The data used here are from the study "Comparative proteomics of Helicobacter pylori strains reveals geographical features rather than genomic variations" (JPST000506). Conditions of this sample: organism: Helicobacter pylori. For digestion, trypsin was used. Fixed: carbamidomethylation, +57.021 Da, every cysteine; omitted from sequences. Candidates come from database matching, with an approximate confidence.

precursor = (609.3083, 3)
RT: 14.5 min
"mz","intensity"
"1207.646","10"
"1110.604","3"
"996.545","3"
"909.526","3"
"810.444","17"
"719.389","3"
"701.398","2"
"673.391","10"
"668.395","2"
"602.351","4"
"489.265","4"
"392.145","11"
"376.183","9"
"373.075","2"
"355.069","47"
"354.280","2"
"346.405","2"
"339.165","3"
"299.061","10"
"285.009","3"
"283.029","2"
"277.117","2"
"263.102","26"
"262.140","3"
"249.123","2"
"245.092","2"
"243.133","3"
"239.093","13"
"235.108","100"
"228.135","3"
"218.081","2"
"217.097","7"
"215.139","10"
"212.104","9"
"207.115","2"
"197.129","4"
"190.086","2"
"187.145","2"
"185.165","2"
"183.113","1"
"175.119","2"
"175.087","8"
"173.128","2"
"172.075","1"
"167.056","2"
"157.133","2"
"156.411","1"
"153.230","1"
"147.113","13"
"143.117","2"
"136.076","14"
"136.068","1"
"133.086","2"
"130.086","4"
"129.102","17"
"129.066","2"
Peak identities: 147.113 is y1 +K, 262.140 is y2 +D, 376.183 is y3 +N, 489.265 is y4 +I, 602.351 is y5 +L, 673.391 is y6 +A, 810.444 is y7 +H, 909.526 is y8 +V, 996.545 is y9 +S, 1207.646 is y11 +PN, 263.102 is b2 +DF, 392.145 is b3 +E, 129.102 is y1-H2O, 130.086 is y1-NH3, 245.092 is b2-H2O, 235.108 is a2, 212.104 is internal NP, 215.139 is internal EL-CO, 228.135 is internal LN, 243.133 is internal EL, 249.123 is internal FE-CO, 277.117 is internal FE
Match: DFELNPNSVHALINDK (99%)
Modified residues: none | Mass error: +1.3 ppm | Explained intensity: 63% | Bond coverage: 12 of 15 | Order taken from the database: D1-F2, L4-N5, P6-N7